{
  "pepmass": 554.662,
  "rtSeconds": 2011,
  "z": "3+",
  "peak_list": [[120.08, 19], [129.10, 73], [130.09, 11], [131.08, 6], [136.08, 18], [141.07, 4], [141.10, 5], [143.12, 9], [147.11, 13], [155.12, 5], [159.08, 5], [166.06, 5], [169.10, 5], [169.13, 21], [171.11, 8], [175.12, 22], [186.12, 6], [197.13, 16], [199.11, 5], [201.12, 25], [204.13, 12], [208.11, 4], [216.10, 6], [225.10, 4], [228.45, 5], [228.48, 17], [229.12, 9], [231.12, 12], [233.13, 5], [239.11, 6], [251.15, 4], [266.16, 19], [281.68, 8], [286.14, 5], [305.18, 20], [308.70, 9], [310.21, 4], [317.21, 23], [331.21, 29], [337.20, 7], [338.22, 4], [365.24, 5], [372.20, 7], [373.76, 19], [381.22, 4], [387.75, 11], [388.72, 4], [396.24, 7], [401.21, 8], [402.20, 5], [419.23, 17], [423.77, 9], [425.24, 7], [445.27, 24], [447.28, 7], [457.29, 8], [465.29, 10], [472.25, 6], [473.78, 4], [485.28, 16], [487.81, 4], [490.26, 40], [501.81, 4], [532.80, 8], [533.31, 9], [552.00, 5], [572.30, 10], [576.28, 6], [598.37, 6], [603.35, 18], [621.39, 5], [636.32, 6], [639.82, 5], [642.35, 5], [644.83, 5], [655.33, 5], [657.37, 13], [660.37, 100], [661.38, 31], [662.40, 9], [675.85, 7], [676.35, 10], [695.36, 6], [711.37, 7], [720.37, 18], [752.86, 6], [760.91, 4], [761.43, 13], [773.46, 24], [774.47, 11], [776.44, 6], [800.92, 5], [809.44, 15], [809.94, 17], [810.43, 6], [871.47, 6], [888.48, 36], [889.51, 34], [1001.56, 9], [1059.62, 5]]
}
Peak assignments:
  147.11 y1+
  204.13 y2+
  305.18 y3+
  419.23 y4+
  490.26 y5+
  603.35 y6+
  660.37 y7+
  773.46 y8+
  888.48 y9+
  1001.56 y10+
  266.16 b2+
  465.29 b4+
  281.68 b5++
  331.21 b6++
  387.75 b7++
  445.27 b8++
  501.81 b9++
  1059.62 b10+
  129.10 y1-H2O+
  130.09 y1-NH3+
  186.12 y2-H2O+
  401.21 y4-H2O+
  402.20 y4-NH3+
  472.25 y5-H2O+
  642.35 y7-H2O+
  447.28 b4-H2O+
  286.14 internal DIG
  310.21 internal PVI
  337.20 internal HKA
  425.24 internal PVID
First choice: KHKAPVIDIGIANTGK
Posterior probability: 99%
Formula: C74H128N22O21; Calculated mass: 1660.9624 Da; Matched intensity: 45%; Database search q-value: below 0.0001; Source protein: Transducin beta-like protein 2 (TBL2, Q9Y4P3); Position in protein: 186-201; Protein's organism: Homo sapiens; Observed mass: 1660.964 Da; Order not fixed by the main ion series: K1-H2, K3-A4

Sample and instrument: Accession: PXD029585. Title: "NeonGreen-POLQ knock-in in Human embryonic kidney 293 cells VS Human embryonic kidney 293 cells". The origin of the sample is Homo sapiens. Sample conditions: strain: HEK-293T; material: nuclear extract; extract: mNeonGreen-Trap immunoprecipitation. The proteins had been digested by trypsin. Fragment spectra were generated by HCD and measured on Orbitrap Exploris 480.